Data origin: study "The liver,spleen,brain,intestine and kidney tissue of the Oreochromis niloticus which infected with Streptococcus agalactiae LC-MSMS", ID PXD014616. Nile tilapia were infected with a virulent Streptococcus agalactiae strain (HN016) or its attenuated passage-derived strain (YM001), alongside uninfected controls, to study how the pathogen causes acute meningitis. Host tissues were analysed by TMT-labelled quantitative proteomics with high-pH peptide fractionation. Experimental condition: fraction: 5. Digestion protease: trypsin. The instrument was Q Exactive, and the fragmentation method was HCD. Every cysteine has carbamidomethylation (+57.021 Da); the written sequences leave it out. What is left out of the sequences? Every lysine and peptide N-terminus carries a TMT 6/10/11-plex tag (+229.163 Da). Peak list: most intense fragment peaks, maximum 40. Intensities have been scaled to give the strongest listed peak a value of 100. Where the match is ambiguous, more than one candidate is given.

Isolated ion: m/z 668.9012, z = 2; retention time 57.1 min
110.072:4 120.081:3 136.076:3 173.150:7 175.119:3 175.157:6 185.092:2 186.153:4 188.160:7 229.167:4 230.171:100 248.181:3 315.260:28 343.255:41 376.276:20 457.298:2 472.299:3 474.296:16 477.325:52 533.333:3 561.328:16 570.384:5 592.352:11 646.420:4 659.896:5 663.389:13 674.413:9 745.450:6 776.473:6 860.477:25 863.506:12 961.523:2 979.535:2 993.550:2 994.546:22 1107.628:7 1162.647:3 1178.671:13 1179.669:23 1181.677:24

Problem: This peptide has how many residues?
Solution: 8 amino acid residues.

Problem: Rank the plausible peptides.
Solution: IMSLADTK
ID confidence: confident
Runners-up: none in contention

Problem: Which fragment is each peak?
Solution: 230.171 is cleaved tag, 315.260 is a1, 343.255 is b1, 376.276 is y1, 474.296 is b2, 477.325 is y2, 533.333 is a3, 561.328 is b3, 592.352 is y3, 646.420 is a4, 659.896 is precursor-H2O++, 663.389 is y4, 674.413 is b4, 745.450 is b5, 776.473 is y5, 860.477 is b6, 863.506 is y6, 961.523 is b7, 994.546 is y7

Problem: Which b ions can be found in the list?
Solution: b1, b2, b3, b4, b5, b6 and b7.

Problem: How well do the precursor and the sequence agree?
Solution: m/z (calc) = 668.8992; error = +3.0 ppm.